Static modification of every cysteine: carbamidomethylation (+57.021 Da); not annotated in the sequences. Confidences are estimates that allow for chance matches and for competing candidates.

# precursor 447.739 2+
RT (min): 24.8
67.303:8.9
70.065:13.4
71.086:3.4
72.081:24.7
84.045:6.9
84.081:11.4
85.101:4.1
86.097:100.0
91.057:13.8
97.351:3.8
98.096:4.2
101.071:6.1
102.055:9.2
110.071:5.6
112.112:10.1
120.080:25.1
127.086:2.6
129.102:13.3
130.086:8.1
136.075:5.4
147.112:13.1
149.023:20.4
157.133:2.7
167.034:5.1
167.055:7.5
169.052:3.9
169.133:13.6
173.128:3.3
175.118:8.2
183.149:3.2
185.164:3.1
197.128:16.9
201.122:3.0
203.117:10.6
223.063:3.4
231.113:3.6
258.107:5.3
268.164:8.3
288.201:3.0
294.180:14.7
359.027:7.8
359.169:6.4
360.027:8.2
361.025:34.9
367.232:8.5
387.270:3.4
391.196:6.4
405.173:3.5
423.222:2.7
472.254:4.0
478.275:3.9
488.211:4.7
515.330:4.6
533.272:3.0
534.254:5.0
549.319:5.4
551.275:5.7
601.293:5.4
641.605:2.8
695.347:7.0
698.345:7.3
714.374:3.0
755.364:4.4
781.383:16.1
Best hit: [Delta:H(2)C(2)]-LGFQEFK
How sure: medium
Marked peaks: 84.045 immonium E-H2O; 84.081 immonium K-NH3; 86.097 immonium L/I; 101.071 immonium Q; 102.055 immonium E; 112.112 a1; 120.080 immonium F; 129.102 y1-H2O; 130.086 y1-NH3; 147.112 y1; 169.133 a2; 197.128 b2; 258.107 QE internal; 294.180 y2; 405.173 FQE internal; 423.222 y3; 472.254 b4; 533.272 y4-H2O; 534.254 y4-NH3; 551.275 y4; 601.293 b5; 698.345 y5; 755.364 y6

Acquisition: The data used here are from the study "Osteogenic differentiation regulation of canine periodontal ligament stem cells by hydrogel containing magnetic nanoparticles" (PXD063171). Organism(s): Canis lupus lupus. Recorded for this sample: material: periodontal ligament stem cells. enzyme=trypsin. Instrument | Q Exactive.